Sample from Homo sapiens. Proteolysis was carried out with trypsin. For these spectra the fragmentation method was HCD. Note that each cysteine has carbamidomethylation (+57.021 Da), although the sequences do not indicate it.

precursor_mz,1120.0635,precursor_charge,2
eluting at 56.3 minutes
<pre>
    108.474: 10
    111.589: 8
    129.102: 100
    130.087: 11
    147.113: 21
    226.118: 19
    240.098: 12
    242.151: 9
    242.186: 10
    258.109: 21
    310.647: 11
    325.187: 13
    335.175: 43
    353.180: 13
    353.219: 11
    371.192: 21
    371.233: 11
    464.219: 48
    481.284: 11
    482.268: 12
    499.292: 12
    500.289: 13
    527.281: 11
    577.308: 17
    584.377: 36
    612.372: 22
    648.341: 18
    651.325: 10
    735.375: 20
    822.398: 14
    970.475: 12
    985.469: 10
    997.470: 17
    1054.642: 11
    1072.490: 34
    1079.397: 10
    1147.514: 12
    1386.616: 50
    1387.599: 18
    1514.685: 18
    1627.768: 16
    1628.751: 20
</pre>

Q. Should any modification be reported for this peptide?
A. No modification to report.

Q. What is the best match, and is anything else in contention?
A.
- LKEQILQGEQSYSSALEGMK	confident

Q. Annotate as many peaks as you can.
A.
y1-H2O 129.102
y13 1386.616
y4 464.219
y3 335.175
a5 584.377
y10 1072.490
b5 612.372
internal-EQ 258.109
internal-EQI 371.192
y1 147.113
y7 735.375
y6 648.341
y14 1514.685
y5 577.308
y15 1627.768
y8 822.398
internal-EQI-H2O 353.180
b4 499.292
b4-NH3 482.268
internal-EQ-H2O 240.098
y1-NH3 130.087
b4-H2O 481.284
b3 371.233
b3-H2O 353.219
b2 242.186
y9 985.469
internal-QI 242.151

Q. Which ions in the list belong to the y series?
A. y1, y3, y4, y5, y6, y7, y8, y9, y10, y13, y14 and y15.

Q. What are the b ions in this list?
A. b2, b3, b4 and b5.

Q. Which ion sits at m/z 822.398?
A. m/z 822.398 is due to y8, that is, the last 8 residues (SSALEGMK), charge 1+.

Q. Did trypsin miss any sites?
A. After K2; 1 in total.